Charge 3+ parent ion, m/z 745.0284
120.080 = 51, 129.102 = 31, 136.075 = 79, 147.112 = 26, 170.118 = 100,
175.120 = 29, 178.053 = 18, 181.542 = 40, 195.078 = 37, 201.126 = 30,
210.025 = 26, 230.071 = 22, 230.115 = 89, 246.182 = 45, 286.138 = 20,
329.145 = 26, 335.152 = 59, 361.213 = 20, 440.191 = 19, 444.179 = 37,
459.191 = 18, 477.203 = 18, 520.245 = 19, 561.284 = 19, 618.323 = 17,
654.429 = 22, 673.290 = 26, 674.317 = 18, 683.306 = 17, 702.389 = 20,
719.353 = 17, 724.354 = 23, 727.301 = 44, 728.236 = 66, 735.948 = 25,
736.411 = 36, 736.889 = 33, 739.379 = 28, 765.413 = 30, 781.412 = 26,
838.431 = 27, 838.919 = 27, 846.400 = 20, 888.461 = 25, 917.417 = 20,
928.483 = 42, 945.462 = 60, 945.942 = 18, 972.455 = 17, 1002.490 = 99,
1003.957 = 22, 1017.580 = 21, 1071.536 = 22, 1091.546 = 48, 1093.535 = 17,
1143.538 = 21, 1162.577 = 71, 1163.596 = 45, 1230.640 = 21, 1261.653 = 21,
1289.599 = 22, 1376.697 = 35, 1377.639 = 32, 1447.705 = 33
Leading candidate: TQNDVDIADVAYYFEKDVK [0.99]
Monoisotopic mass: 2232.0586 Da | Error: +2.1 ppm | Intensity explained: 44% | Cleavages seen: 15 of 18 | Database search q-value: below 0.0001 | From protein: Epithelial cell adhesion molecule (EPCAM, P16422) | Position in protein: 203-221 | Species: Homo sapiens | Neutral mass: 2232.063 Da
Fragment assignments: imm. F (120.080), y1-H2O (129.102), imm. Y (136.075), y1 (147.112), b2 (230.115), y2 (246.182), int. NDV (329.145), y3 (361.213), b4 (459.191), int. FEKD (520.245), b6 (673.290), y12²⁺ (724.354), y6 (765.413), y14²⁺ (838.431), y7 (928.483), y16²⁺ (945.462), y17²⁺ (1002.490), y8 (1091.546), y9 (1162.577), y10 (1261.653), y11 (1376.697), y12 (1447.705)

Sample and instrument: Sample organism: Homo sapiens. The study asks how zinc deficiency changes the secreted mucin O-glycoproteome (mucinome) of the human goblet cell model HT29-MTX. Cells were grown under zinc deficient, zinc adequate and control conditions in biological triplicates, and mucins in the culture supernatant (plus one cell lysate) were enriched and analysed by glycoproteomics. Digestion: trypsin. The peptide ions were fragmented by HCD; the mass spectrometer was Orbitrap Eclipse.